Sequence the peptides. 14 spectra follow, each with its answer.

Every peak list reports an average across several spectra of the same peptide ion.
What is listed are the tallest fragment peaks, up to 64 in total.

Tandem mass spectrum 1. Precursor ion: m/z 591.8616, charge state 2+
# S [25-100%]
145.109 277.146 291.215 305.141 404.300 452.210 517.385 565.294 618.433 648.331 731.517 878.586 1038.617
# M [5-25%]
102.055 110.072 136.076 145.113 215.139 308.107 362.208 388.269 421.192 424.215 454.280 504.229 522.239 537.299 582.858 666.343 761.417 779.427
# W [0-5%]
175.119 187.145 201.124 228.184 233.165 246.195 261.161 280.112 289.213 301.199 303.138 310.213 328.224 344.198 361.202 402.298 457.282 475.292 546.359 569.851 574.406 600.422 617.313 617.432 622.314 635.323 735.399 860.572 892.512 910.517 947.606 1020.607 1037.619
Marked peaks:
291.215  y1 +K(+144.10)
404.300  y2 +L
517.385  y3 +L
618.433  y4 +T
731.517  y5 +L
878.586  y6 +F
305.141  b1 +(+144.10)-C(+57.02)
452.210  b2 +F
565.294  b3 +L
666.343  b4 +T
779.427  b5 +L
892.512  b6 +L
600.422  y4-H2O
860.572  y6-H2O
648.331  b4-H2O
761.417  b5-H2O
277.146  a1
424.215  a2
537.299  a3
582.858  parent-H2O^2
187.145  int LT-CO
215.139  int LT
233.165  int FL-CO
261.161  int FL
310.213  int LTL-H2O
328.224  int LTL
344.198  int FLT-H2O
362.208  int FLT
475.292  int FLTL
145.109  whole tag
Best match: (+144.10)-C(+57.02)FLTLLK(+144.10) (0.99)
Mods: an iTRAQ 4-plex tag on the N-terminus, carbamidomethylation on C1 and an iTRAQ 4-plex tag on K7
Formula: C50[13C]6H95N11[15N]2O12S
Matched intensity: 73%
Taxon: Plasmodium falciparum

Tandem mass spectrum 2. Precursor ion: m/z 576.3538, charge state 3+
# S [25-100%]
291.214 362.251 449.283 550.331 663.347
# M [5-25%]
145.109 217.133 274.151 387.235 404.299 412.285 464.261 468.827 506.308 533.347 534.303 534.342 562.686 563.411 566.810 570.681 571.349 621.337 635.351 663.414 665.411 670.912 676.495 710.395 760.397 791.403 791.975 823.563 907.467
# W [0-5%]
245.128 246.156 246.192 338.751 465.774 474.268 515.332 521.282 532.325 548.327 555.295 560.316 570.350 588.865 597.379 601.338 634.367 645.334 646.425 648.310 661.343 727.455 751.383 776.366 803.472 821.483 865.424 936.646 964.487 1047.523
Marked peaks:
291.214  y1 +K(+144.10)
563.411  y2 +K(+144.10)
676.495  y3 +L
338.751  y3^2
823.563  y4 +F
412.285  y4^2
936.646  y5 +I
468.827  y5^2
533.347  y6^2 +E
597.379  y7^2 +Q
670.912  y8^2 +F
727.455  y9^2 +I
274.151  b1 +(+144.10)-E
387.235  b2 +I
534.303  b3 +F
791.403  b5 +QE
588.865  y7-NH3^2
645.334  b4-NH3
246.156  a1
506.308  a3
570.350  parent-H2O^3
570.681  parent-NH3^3
145.109  whole tag
Best match: (+144.10)-EIFQEIFLK(+144.10)K(+144.10) (0.99)
Mods: an iTRAQ 4-plex tag on the N-terminus, an iTRAQ 4-plex tag on K9 and an iTRAQ 4-plex tag on K10
Formula: C75[13C]9H135N16[15N]3O19
Matched intensity: 33%

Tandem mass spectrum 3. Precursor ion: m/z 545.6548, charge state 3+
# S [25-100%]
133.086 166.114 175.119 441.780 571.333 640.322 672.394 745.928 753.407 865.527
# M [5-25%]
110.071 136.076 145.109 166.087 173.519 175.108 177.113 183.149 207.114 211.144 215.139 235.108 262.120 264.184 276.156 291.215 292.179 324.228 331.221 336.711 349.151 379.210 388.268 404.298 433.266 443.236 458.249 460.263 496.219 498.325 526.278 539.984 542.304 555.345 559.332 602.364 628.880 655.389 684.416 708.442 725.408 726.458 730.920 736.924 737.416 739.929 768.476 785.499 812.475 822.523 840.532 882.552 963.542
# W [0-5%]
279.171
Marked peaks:
175.119  y1 +R
331.221  y2 +R
166.114  y2^2
460.263  y3 +E
559.332  y4 +V
336.711  y5^2 +L
785.499  y6 +L
882.552  y7 +P
441.780  y7^2
498.325  y8^2 +L
555.345  y9^2 +N
628.880  y10^2 +F
292.179  b1 +(+144.10)-F
379.210  b2 +S
526.278  b3 +F
640.322  b4 +N
753.407  b5 +L
963.542  b7 +PL
730.920  b11^2
443.236  y3-NH3
542.304  y4-NH3
655.389  y5-NH3
768.476  y6-NH3
865.527  y7-NH3
433.266  y7-NH3^2
264.184  a1
725.408  a5
539.984  parent-NH3^3
183.149  int LP-CO
207.114  int SF-CO
211.144  int LP
235.108  int SF
262.120  int FN
324.228  int LPL
349.151  int SFN
708.442  int PLLVER
145.109  whole tag
Best match: (+144.10)-FSFNLPLLVERR (0.99)
Mods: an iTRAQ 4-plex tag on the N-terminus
Formula: C74[13C]3H123N20[15N]O18
Matched intensity: 58%
Taxon: Plasmodium falciparum

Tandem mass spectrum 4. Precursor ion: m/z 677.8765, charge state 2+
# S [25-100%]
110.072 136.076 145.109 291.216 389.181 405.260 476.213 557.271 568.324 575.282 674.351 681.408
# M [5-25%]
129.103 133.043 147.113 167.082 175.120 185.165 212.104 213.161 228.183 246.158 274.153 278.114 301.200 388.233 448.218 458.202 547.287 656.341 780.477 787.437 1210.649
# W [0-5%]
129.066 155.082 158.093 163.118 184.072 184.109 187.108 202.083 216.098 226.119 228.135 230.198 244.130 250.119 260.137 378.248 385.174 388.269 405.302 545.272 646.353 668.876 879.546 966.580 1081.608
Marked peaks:
291.216  y1 +K(+144.10)
405.260  y2 +N
568.324  y3 +Y
681.408  y4 +L
780.477  y5 +V
879.546  y6 +V
966.580  y7 +S
1081.608  y8 +D
274.153  b1 +(+144.10)-E
389.181  b2 +D
476.213  b3 +S
575.282  b4 +V
674.351  b5 +V
787.437  b6 +L
388.233  y2-NH3
458.202  b3-H2O
557.271  b4-H2O
656.341  b5-H2O
246.158  a1
448.218  a3
547.287  a4
646.353  a5
668.876  parent-H2O^2
185.165  int VL-CO
187.108  int SV
213.161  int VL
250.119  int YN-CO
278.114  int YN
136.076  imm(Y)
145.109  whole tag
Best match: (+144.10)-EDSVVLYNK(+144.10) (0.99)
Mods: an iTRAQ 4-plex tag on the N-terminus and an iTRAQ 4-plex tag on K9
Formula: C55[13C]6H99N13[15N]2O19
Matched intensity: 77%

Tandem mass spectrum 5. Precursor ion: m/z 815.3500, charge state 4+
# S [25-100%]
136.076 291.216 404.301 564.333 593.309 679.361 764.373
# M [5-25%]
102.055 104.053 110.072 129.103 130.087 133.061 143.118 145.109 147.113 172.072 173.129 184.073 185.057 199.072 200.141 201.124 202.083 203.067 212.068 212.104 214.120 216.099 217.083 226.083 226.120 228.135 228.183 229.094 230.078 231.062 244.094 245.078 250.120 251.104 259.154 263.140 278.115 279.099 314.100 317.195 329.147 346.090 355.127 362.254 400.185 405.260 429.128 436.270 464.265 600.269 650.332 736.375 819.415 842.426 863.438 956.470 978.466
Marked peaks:
291.216  y1 +K(+144.10)
404.301  y2 +L
564.333  y3 +C(+57.02)
679.361  y4 +D
842.426  y5 +Y
956.470  y6 +N
317.195  b2 +(+144.10)-AT
464.265  b3 +F
593.309  b4 +E
650.332  b5 +G
764.373  b6 +N
863.438  b7 +V
978.466  b8 +D
436.270  a3
736.375  a6
172.072  int GN
173.129  int TV-CO
199.072  int DT-H2O
201.124  int TV
203.067  int DD-CO
214.120  int NV
216.099  int EN-CO
217.083  int DT
226.083  int EN-H2O
231.062  int DD
244.094  int EN
245.078  int DE
250.120  int NY-CO
251.104  int YD-CO
263.140  int VY
278.115  int NY
279.099  int YD
329.147  int NVD
346.090  int DDD
400.185  int EGNV
102.055  imm(E)
136.076  imm(Y)
145.109  whole tag
Best match: (+144.10)-ATFEGNVDDDDTVYDENEENYDC(+57.02)LK(+144.10) (0.99)
Mods: an iTRAQ 4-plex tag on the N-terminus, carbamidomethylation on C23 and an iTRAQ 4-plex tag on K25
Formula: C131[13C]6H200N32[15N]2O56S
Matched intensity: 72%

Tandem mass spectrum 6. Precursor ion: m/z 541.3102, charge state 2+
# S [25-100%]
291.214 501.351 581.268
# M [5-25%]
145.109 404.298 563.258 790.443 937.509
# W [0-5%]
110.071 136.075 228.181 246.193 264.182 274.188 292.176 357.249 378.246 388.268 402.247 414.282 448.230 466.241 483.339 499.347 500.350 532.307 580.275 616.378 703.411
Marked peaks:
291.214  y1 +K(+144.10)
404.298  y2 +L
501.351  y3 +P
616.378  y4 +D
703.411  y5 +S
790.443  y6 +S
292.176  b1 +(+144.10)-F
466.241  b3 +SS
581.268  b4 +D
274.188  y1-NH3
483.339  y3-H2O
448.230  b3-H2O
563.258  b4-H2O
264.182  a1
532.307  parent-H2O^2
145.109  whole tag
Best match: (+144.10)-FSSDPLK(+144.10) (0.99)
Mods: an iTRAQ 4-plex tag on the N-terminus and an iTRAQ 4-plex tag on K7
Formula: C44[13C]6H80N10[15N]2O14
Matched intensity: 85%

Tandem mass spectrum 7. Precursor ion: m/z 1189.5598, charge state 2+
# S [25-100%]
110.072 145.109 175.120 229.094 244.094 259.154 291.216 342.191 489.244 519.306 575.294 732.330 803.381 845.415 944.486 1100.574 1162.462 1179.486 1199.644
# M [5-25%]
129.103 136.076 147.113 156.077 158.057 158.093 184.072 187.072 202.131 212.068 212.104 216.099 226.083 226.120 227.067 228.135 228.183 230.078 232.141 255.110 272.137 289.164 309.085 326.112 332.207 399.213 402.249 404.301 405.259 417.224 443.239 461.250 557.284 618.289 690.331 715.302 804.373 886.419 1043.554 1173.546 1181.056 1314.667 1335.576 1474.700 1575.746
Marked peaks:
175.120  y1 +R
289.164  y2 +N
489.244  y4 +EA
618.289  y5 +E
732.330  y6 +N
845.415  y7 +I
944.486  y8 +V
1043.554  y9 +V
1100.574  y10 +G
1199.644  y11 +V
1314.667  y12 +D
1474.700  y13 +C(+57.02)
1575.746  y14 +T
202.131  b1 +(+144.10)-G
259.154  b2 +G
461.250  b4 +TT
575.294  b5 +N
803.381  b7 +NN
1179.486  b10 +TC(+57.02)D
1335.576  b12 +VG
158.093  y1-NH3
272.137  y2-NH3
715.302  y6-NH3
342.191  b3-H2O
443.239  b4-H2O
557.284  b5-H2O
886.419  b8-H2O
1162.462  b10-NH3
332.207  a3
1181.056  parent-NH3^2
216.099  int TN
226.083  int NE-H2O
228.135  int IN
229.094  int NN
244.094  int NE
145.109  whole tag
804.373  b7 isotope
Best match: (+144.10)-GGTTNNNTC(+57.02)DVGVVINEEANR (0.99)
Mods: an iTRAQ 4-plex tag on the N-terminus and carbamidomethylation on C9
Formula: C91[13C]3H156N31[15N]O38S
Matched intensity: 65%

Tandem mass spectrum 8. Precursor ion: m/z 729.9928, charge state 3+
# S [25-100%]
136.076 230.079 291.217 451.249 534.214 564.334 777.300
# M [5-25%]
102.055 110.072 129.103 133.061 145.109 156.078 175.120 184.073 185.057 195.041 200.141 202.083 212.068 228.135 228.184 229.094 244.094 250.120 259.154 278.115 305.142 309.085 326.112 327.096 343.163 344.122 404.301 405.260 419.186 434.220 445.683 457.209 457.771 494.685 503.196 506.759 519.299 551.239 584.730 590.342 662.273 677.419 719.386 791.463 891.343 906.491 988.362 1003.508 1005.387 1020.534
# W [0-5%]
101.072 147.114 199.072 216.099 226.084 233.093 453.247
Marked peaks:
291.217  y1 +K(+144.10)
451.249  y2 +C(+57.02)
564.334  y3 +I
677.419  y4 +L
791.463  y5 +N
906.491  y6 +D
1020.534  y7 +N
305.142  b1 +(+144.10)-C(+57.02)
419.186  b2 +N
534.214  b3 +D
662.273  b4 +Q
777.300  b5 +D
891.343  b6 +N
1005.387  b7 +N
434.220  y2-NH3
1003.508  y7-NH3
988.362  b7-NH3
200.141  int NL-CO
202.083  int ND-CO
216.099  int DQ-CO
228.135  int NL
229.094  int NN
230.079  int ND
244.094  int DQ
250.120  int NY-CO
278.115  int NY
343.163  int DNL
344.122  int DNN
457.209  int NDNL
101.072  imm(Q)
136.076  imm(Y)
145.109  whole tag
Best match: (+144.10)-C(+57.02)NDQDNNYNDNLIC(+57.02)K(+144.10) (0.99)
Mods: an iTRAQ 4-plex tag on the N-terminus, carbamidomethylation on C1, carbamidomethylation on C14 and an iTRAQ 4-plex tag on K15
Formula: C82[13C]6H138N26[15N]2O33S2
Matched intensity: 72%

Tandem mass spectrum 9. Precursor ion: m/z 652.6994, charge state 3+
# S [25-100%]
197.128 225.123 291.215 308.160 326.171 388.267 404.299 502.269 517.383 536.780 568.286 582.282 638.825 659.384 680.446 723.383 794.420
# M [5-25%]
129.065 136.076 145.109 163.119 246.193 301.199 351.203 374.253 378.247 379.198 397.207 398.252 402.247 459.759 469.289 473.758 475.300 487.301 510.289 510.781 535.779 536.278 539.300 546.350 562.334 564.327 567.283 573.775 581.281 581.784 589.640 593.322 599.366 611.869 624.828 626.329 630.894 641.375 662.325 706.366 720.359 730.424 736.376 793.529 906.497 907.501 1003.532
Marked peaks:
291.215  y1 +K(+144.10)
404.299  y2 +L
517.383  y3 +L
680.446  y4 +Y
793.529  y5 +L
546.350  b2 +(+144.10)-EK(+144.10)
473.758  b6^2
1003.532  b7 +G
502.269  b7^2
582.282  b8^2 +C(+57.02)
638.825  b9^2 +L
720.359  b10^2 +Y
573.775  b8-NH3^2
136.076  imm(Y)
145.109  whole tag
Best match: (+144.10)-EK(+144.10)PSSEGC(+57.02)LYLLK(+144.10) (0.99)
Mods: an iTRAQ 4-plex tag on the N-terminus, an iTRAQ 4-plex tag on K2, carbamidomethylation on C8 and an iTRAQ 4-plex tag on K13
Formula: C79[13C]9H146N19[15N]3O25S
Matched intensity: 38%

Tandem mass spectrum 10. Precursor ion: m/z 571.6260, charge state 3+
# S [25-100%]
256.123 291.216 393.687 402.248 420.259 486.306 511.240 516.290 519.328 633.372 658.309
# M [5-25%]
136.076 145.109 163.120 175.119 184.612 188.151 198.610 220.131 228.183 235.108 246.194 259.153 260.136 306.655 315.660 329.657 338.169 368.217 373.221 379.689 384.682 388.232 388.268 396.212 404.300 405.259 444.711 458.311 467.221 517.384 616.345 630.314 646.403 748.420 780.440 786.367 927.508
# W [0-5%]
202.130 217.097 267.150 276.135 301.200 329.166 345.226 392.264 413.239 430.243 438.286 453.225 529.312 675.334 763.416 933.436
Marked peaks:
291.216  y1 +K(+144.10)
420.259  y2 +E
519.328  y3 +V
633.372  y4 +N
780.440  y5 +F
927.508  y6 +F
202.130  b1 +(+144.10)-G
259.153  b2 +G
396.212  b3 +H
198.610  b3^2
511.240  b4 +D
256.123  b4^2
658.309  b5 +F
329.657  b5^2
786.367  b6 +Q
393.687  b6^2
933.436  b7 +F
467.221  b7^2
402.248  y2-H2O
616.345  y4-NH3
763.416  y5-NH3
384.682  b6-H2O^2
368.217  a3
630.314  a5
276.135  int FQ
145.109  whole tag
Best match: (+144.10)-GGHDFQFFNVEK(+144.10) (0.99)
Mods: an iTRAQ 4-plex tag on the N-terminus and an iTRAQ 4-plex tag on K12
Formula: C74[13C]6H113N19[15N]2O21
Matched intensity: 62%

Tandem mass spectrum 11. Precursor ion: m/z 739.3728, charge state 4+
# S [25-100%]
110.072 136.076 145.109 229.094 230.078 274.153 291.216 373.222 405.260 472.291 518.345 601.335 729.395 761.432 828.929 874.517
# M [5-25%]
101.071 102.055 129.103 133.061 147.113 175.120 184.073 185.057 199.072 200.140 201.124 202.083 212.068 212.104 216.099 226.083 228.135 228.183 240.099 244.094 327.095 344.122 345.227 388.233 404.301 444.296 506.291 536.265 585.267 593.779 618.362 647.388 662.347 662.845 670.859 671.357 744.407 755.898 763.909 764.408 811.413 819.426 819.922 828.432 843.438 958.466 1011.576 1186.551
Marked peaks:
291.216  y1 +K(+144.10)
405.260  y2 +N
518.345  y3 +I
647.388  y4 +E
761.432  y5 +N
874.517  y6 +I
1011.576  y7 +H
506.291  y7^2
670.859  y10^2 +NTN
763.909  y12^2 +SV
828.432  y13^2 +E
274.153  b1 +(+144.10)-E
373.222  b2 +V
472.291  b3 +V
601.335  b4 +E
729.395  b5 +Q
843.438  b6 +N
958.466  b7 +D
1186.551  b9 +NN
388.233  y2-NH3
744.407  y5-NH3
662.347  y10-NH3^2
819.426  y13-H2O^2
819.922  y13-NH3^2
345.227  a2
444.296  a3
200.140  int NI-CO
202.083  int ND-CO
216.099  int NT
226.083  int NE-H2O
228.135  int NI
229.094  int NN
230.078  int ND
244.094  int NE
344.122  int NDN
101.071  imm(Q)
102.055  imm(E)
110.072  imm(H)
145.109  whole tag
662.845  y10-NH3^2 isotope
671.357  y10^2 isotope
764.408  y12^2 isotope
828.929  y13^2 isotope
Best match: (+144.10)-EVVEQNDNNIESVNTNHINEINK(+144.10) (0.99)
Mods: an iTRAQ 4-plex tag on the N-terminus and an iTRAQ 4-plex tag on K23
Formula: C117[13C]6H200N36[15N]2O46
Matched intensity: 79%

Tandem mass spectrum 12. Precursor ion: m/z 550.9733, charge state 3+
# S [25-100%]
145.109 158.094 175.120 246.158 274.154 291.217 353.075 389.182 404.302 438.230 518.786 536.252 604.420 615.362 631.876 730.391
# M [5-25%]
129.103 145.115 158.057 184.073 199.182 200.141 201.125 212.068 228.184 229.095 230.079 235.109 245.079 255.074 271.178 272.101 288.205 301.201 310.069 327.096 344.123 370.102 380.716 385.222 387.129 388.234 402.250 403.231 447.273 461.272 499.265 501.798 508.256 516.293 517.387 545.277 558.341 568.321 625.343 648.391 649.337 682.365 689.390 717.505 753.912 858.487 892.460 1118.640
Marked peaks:
175.120  y1 +R
288.205  y2 +L
402.250  y3 +N
516.293  y4 +N
615.362  y5 +V
730.391  y6 +D
501.798  y7^2 +K(+144.10)
558.341  y8^2 +L
631.876  y9^2 +F
689.390  y10^2 +D
274.154  b1 +(+144.10)-E
389.182  b2 +D
536.252  b3 +F
649.337  b4 +L
461.272  b5^2 +K(+144.10)
518.786  b6^2 +D
568.321  b7^2 +V
625.343  b8^2 +N
682.365  b9^2 +N
158.094  y1-NH3
271.178  y2-NH3
385.222  y3-NH3
499.265  y4-NH3
246.158  a1
508.256  a3
229.095  int NN
388.234  int K(+144.10)D
648.391  int DFLK(+144.10)
145.109  whole tag
Best match: (+144.10)-EDFLK(+144.10)DVNNLR (0.99)
Mods: an iTRAQ 4-plex tag on the N-terminus and an iTRAQ 4-plex tag on K5
Formula: C67[13C]6H119N19[15N]2O22
Matched intensity: 55%
Taxon: Plasmodium falciparum

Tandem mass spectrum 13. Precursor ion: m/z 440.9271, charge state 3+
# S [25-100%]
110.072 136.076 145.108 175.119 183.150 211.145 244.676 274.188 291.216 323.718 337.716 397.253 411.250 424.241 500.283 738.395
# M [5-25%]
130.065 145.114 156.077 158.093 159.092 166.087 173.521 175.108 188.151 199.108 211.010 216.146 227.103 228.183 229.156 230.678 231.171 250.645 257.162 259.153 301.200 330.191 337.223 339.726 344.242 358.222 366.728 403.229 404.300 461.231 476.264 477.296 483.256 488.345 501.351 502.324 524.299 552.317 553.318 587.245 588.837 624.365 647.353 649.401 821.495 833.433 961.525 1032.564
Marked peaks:
175.119  y1 +R
274.188  y2 +V
403.229  y3 +E
500.283  y4 +P
250.645  y4^2
647.353  y5 +F
833.433  y6 +W
553.318  y7^2 +K(+144.10)
216.146  b1 +(+144.10)-A
488.345  b2 +K(+144.10)
244.676  b2^2
337.716  b3^2 +W
821.495  b4 +F
411.250  b4^2
524.299  b6^2 +PE
158.093  y1-NH3
257.162  y2-NH3
483.256  y4-NH3
188.151  a1
159.092  imm(W)
145.108  whole tag
Best match: (+144.10)-AK(+144.10)WFPEVR (0.99)
Mods: an iTRAQ 4-plex tag on the N-terminus and an iTRAQ 4-plex tag on K2
Formula: C58[13C]6H97N15[15N]2O13
Matched intensity: 40%

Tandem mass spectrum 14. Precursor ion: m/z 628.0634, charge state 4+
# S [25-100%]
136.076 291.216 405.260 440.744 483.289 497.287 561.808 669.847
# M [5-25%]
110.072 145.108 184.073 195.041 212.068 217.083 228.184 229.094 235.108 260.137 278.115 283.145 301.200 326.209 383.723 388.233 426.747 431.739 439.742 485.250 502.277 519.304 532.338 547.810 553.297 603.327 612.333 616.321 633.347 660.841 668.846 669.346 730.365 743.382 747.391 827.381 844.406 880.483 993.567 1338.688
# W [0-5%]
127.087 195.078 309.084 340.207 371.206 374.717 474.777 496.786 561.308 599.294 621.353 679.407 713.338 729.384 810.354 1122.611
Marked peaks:
291.216  y1 +K(+144.10)
405.260  y2 +N
519.304  y3 +N
633.347  y4 +N
747.391  y5 +N
260.137  b1 +(+144.10)-D
532.338  b2 +K(+144.10)
679.407  b3 +F
340.207  b3^2
383.723  b4^2 +S
880.483  b5 +N
440.744  b5^2
993.567  b6 +L
497.287  b6^2
1122.611  b7 +E
561.808  b7^2
612.333  b8^2 +T
1338.688  b9 +D
669.847  b9^2
743.382  b10^2 +F
388.233  y2-NH3
502.277  y3-NH3
616.321  y4-NH3
730.365  y5-NH3
844.406  y6-NH3
374.717  b4-H2O^2
431.739  b5-H2O^2
553.297  b7-NH3^2
603.327  b8-H2O^2
660.841  b9-H2O^2
217.083  int TD
229.094  int NN
235.108  int FS
278.115  int YN
621.353  int K(+144.10)FSN
136.076  imm(Y)
145.108  whole tag
Best match: (+144.10)-DK(+144.10)FSNLETDFYNNNNNK(+144.10) (0.99)
Mods: an iTRAQ 4-plex tag on the N-terminus, an iTRAQ 4-plex tag on K2 and an iTRAQ 4-plex tag on K17
Formula: C101[13C]9H165N28[15N]3O36
Matched intensity: 78%

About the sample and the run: organism=Plasmodium falciparum. Tandem mass spectra were obtained by HCD.